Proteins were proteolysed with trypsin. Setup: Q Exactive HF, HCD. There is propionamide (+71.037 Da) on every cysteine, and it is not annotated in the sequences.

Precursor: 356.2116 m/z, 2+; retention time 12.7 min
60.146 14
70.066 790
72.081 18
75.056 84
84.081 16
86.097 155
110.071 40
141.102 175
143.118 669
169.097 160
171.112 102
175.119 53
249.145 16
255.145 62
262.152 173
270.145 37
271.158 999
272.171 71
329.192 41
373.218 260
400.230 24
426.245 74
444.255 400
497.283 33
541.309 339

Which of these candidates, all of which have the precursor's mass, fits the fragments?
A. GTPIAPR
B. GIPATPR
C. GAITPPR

Choice B (GIPATPR). Totals of matched b and y ions: 2 for A, 7 for B and 2 for C.

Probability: 0.99
Peak annotations:
70.066  imm(P)
86.097  imm(L/I)
141.102  internal PA-CO
143.118  a2
169.097  internal PA
171.112  b2
175.119  y1
255.145  y2-NH3
262.152  y5-H2O 2+
270.145  internal PAT
271.158  y5 2+
272.171  y2
373.218  y3
426.245  y4-H2O
444.255  y4
541.309  y5